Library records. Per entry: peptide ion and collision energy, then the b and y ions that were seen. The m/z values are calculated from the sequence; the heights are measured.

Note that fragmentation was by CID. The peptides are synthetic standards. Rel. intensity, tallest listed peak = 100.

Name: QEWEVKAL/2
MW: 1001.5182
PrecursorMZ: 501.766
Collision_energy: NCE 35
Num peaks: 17
203.139 11 y2
258.108 9 b2
280.176 1 y5²⁺
331.234 100 y3
373.216 19 y6²⁺
400.701 1 b6²⁺
430.302 36 y4
436.219 24 b7²⁺
437.737 1 y7²⁺
444.188 4 b3
559.345 17 y5
573.230 5 b4
672.299 10 b5
745.424 24 y6
800.394 8 b6
871.431 5 b7
874.467 1 y7

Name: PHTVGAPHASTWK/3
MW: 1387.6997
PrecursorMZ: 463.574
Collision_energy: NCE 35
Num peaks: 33
147.113 2 y1
167.100 1 y2²⁺
218.121 1 b4²⁺
235.119 73 b2
261.140 1 y4²⁺
282.150 1 b6²⁺
330.677 1 b7²⁺
333.192 8 y2
336.167 4 b3
365.188 3 y6²⁺
399.206 15 b8²⁺
413.714 23 y7²⁺
434.725 56 b9²⁺
449.233 8 y8²⁺
477.743 16 y9²⁺
478.241 16 b10²⁺
492.257 2 b5
521.272 7 y4
563.294 8 b6
577.801 100 y11²⁺
592.309 18 y5
621.804 10 b12²⁺
646.331 14 y12²⁺
660.346 1 b7
729.368 4 y6
797.405 1 b8
826.421 11 y7
897.458 1 y8
954.479 7 y9
955.474 4 b10
1053.548 1 y10
1056.522 1 b11
1154.595 1 y11

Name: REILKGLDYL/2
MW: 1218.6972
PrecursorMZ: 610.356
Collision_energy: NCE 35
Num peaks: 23
286.151 22 b2
295.165 27 y2
320.711 1 b5²⁺
349.221 4 b6²⁺
354.700 2 y6²⁺
399.235 23 b3
405.763 25 b7²⁺
410.192 3 y3
411.242 1 y7²⁺
463.277 94 b8²⁺
512.319 99 b4
532.305 1 y9²⁺
544.809 95 b9²⁺
580.298 6 y5
640.414 100 b5
697.436 12 b6
708.393 19 y6
810.520 49 b7
821.477 6 y7
925.547 55 b8
934.561 3 y8
1063.603 3 y9
1088.610 2 b9

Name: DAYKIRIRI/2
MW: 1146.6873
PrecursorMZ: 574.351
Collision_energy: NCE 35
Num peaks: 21
187.071 1 b2
279.198 1 y4²⁺
288.203 4 y2
296.160 3 b5²⁺
335.740 1 y5²⁺
350.135 1 b3
374.211 8 b6²⁺
401.287 7 y3
430.753 3 b7²⁺
478.230 4 b4
481.319 6 y7²⁺
508.804 35 b8²⁺
516.837 100 y8²⁺
557.388 32 y4
591.314 3 b5
670.472 2 y5
747.415 3 b6
798.567 1 y6
860.499 3 b7
1016.600 1 b8
1032.668 1 y8

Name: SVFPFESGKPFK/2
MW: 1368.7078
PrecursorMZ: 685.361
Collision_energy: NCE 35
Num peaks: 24
294.181 2 y2
332.195 1 y6²⁺
334.176 7 b3
391.234 16 y3
431.229 4 b4
470.250 6 y8²⁺
490.248 1 b9²⁺
518.777 75 y9²⁺
519.329 55 y4
576.350 6 y5
578.297 2 b5
592.311 100 y10²⁺
612.308 1 b11²⁺
663.382 18 y6
707.340 3 b6
792.425 12 y7
794.372 4 b7
851.393 1 b8
939.493 11 y8
979.488 4 b9
1036.546 64 y9
1076.541 1 b10
1183.615 9 y10
1223.609 3 b11

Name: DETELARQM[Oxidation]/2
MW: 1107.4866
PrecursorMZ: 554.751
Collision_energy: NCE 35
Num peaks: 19
166.053 6 y1
245.077 17 b2
261.129 1 y4²⁺
294.112 18 y2
346.124 13 b3
382.192 1 y6²⁺
432.716 47 y7²⁺
450.213 94 y3
472.228 4 b8²⁺
475.167 24 b4
497.237 2 y8²⁺
521.250 100 y4
588.251 41 b5
634.334 60 y5
659.288 46 b6
763.377 23 y6
815.389 49 b7
864.424 25 y7
943.448 28 b8